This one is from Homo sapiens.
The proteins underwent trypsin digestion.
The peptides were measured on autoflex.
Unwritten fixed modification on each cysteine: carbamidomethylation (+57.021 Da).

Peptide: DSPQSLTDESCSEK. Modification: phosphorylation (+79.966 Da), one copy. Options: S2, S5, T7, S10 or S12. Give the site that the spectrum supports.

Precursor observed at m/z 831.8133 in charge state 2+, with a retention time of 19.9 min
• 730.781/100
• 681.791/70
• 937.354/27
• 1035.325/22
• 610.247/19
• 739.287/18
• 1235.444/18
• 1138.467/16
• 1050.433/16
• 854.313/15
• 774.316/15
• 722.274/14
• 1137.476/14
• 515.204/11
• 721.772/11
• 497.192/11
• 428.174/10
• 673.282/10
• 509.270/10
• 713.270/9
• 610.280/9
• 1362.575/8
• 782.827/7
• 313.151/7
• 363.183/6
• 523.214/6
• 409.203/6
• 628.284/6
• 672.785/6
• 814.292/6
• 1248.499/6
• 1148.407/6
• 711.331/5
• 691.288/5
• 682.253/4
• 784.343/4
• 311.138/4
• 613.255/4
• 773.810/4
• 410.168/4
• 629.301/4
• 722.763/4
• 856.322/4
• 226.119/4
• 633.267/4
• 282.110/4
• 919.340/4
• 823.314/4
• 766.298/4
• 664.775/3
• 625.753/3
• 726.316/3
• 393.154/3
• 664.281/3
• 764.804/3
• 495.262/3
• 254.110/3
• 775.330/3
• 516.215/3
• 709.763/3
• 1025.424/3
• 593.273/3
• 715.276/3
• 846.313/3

The modification is placed on T7, which gives DSPQSLT(+79.97)DESCSEK. With the modification on T7 there is a fit to b5 at 515.204, b6 at 628.284 and y8 at 1035.325; with it on S5 there is not. Checked against y5 at 610.247, y6 at 739.287 and y7 at 854.313: T7 fits, no fit for S10. On the basis of y12++ at 730.781, y8 at 1035.325 and y10 at 1235.444, the site that fits is T7, not S2.

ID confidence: 99%
Assignments:
y12++ 730.781
y12-H3PO4++ 681.791
y8-H3PO4 937.354
y8 1035.325
y5 610.247
y6 739.287
y10 1235.444
y9-H3PO4 1050.433
y7 854.313
int. PQSLT(+79.97)D 722.274
y10-H3PO4 1137.476
b5 515.204
y12-H2O++ 721.772
b5-H2O 497.192
b4 428.174
b6-H2O 610.280
y12-H3PO4 1362.575
prec-H3PO4++ 782.827
y3 363.183
y4 523.214
b6 628.284
y9 1148.407
b7-H3PO4 711.331
y11++ 682.253
b4-H2O 410.168
int. PQ 226.119
y11-H3PO4++ 633.267
b3-H2O 282.110